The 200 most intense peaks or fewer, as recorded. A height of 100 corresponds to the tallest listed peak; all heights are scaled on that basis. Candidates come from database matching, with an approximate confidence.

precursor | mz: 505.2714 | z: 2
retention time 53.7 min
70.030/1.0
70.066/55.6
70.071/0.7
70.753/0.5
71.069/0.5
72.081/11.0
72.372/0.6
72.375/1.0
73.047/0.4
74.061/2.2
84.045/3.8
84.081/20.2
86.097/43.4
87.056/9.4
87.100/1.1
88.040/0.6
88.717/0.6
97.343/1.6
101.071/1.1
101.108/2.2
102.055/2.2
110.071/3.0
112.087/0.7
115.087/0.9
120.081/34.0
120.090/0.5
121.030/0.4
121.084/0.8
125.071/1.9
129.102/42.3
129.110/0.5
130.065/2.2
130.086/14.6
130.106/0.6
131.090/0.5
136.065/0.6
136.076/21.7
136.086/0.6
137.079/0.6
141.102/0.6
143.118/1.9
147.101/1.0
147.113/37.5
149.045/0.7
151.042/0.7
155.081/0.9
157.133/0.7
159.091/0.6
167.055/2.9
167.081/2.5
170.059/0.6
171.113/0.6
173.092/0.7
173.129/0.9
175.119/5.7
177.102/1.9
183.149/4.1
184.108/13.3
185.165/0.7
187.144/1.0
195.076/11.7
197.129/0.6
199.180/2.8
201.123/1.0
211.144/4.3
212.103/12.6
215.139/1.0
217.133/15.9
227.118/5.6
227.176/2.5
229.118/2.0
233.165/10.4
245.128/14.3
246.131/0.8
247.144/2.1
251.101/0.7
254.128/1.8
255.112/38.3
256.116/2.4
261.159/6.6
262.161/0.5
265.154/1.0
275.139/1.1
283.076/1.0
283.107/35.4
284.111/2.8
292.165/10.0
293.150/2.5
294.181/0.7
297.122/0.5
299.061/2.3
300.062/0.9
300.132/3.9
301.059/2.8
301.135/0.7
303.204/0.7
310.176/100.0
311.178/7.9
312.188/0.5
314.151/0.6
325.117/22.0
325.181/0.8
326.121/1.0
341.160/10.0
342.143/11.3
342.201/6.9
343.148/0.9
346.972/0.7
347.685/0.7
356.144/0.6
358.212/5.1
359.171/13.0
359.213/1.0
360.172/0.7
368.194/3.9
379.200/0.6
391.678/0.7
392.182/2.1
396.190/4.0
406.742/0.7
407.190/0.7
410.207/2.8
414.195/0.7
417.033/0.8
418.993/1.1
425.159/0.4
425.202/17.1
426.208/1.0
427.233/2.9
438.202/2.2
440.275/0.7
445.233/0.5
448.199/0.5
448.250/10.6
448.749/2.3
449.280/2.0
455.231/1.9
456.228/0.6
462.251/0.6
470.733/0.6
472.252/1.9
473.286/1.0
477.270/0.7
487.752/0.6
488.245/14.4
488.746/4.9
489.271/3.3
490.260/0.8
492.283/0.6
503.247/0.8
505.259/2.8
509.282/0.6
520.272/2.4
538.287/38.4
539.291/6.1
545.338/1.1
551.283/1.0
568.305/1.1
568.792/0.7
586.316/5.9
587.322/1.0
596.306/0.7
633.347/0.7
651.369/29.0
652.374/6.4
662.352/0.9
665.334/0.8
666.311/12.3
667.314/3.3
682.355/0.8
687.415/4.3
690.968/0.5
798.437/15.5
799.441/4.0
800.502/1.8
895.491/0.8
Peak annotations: 147.113 [y1 +K]; 310.176 [y2 +Y]; 425.202 [y3 +D]; 538.287 [y4 +L]; 651.369 [y5 +I]; 798.437 [y6 +F]; 895.491 [y7 +P]; 448.250 [y7++]; 212.103 [b2 +NP]; 359.171 [b3 +F]; 472.252 [b4 +I]; 129.102 [y1-H2O]; 130.086 [y1-NH3]; 292.165 [y2-H2O]; 293.150 [y2-NH3]; 407.190 [y3-H2O]; 520.272 [y4-H2O]; 195.076 [b2-NH3]; 341.160 [b3-H2O]; 342.143 [b3-NH3]; 455.231 [b4-NH3]; 682.355 [b6-H2O]; 87.056 [a1]; 184.108 [a2]; 199.180 [IL-CO internal]; 201.123 [LD-CO internal]; 217.133 [PF-CO internal]; 227.176 [IL internal]; 229.118 [LD internal]; 233.165 [FI-CO internal]; 245.128 [PF internal]; 261.159 [FI internal]; 342.201 [ILD internal]; 358.212 [PFI internal]; 392.182 [LDY internal]; 489.271 [FILD internal]; 70.066 [Imm-P]; 84.081 [Imm-K-NH3]; 86.097 [Imm-L/I]; 88.040 [Imm-D]; 101.108 [Imm-K]; 120.081 [Imm-F]; 136.076 [Imm-Y]; 71.069 [Imm-P isotope]; 87.100 [Imm-L/I isotope]; 121.084 [Imm-F isotope]; 131.090 [y1-NH3 isotope]; 137.079 [Imm-Y isotope]; 246.131 [PF internal isotope]; 262.161 [FI internal isotope]; 311.178 [y2 isotope]; 343.148 [b3-NH3 isotope]; 359.213 [PFI internal isotope]; 360.172 [b3 isotope]; 426.208 [y3 isotope]; 448.749 [y7++ isotope]; 539.291 [y4 isotope]; 652.374 [y5 isotope]; 799.441 [y6 isotope]
Ranked matches:
  NPFILDYK	0.99
Chemical formula: C49H72N10O13 | Error: +0.2 ppm | Share of listed intensity explained: 70% | Bonds covered: 7 of 7 | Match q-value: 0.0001 | Precursor neutral mass: 1008.528 Da | Order not shown by the fragments: none

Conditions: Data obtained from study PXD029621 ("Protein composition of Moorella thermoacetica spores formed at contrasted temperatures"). The sample derives from Moorella thermoacetica ATCC 39073. Sample details: strain: ATCC 39073; material: spores; treatment: sporulation at 55 °C; medium: meat liver agar; extract: total spore protein extract. Protease for the digest: trypsin. Data were collected with HCD fragmentation on Exactive Plus.